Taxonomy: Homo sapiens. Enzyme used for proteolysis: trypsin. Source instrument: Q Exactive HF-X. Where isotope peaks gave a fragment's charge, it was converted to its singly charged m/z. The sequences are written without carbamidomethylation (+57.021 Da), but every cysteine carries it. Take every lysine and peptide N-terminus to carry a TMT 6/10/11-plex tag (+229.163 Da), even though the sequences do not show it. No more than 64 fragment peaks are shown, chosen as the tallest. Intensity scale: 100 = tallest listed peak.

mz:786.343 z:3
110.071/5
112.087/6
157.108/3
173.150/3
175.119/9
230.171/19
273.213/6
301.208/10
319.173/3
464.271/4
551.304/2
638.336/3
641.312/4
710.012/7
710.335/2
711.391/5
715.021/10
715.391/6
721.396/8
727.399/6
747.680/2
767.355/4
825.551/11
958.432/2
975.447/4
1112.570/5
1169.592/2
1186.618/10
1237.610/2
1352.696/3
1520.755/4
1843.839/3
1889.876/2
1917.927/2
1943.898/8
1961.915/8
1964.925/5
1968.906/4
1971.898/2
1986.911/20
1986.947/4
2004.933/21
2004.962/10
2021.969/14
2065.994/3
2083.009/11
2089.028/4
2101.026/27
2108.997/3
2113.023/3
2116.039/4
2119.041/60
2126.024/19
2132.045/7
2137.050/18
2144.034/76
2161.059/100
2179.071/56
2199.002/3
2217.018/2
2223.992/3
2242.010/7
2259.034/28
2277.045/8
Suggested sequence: AYSSFGGGRGS(+79.97)RGS(+79.97)AGGHGSR (fairly high)
PTMs: phosphorylation on S11 and phosphorylation on S14; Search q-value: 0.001; Source protein: Eukaryotic translation initiation factor 4H (EIF4H, Q15056); Location: 11-31; Order taken from the database: F5-R9, S11-S14, A15-H18, G19-S20
Labelled peaks:
y1	175.119
y3	319.173
y7	641.312
b1	301.208
b2	464.271
b3	551.304
b4	638.336
b9	1112.570
b10	1169.592
y1-H2O	157.108
y8-H3PO4	710.335
y9-H3PO4	767.355
a1	273.213
H immonium	110.071
R-NH3 immonium	112.087
intact tag	230.171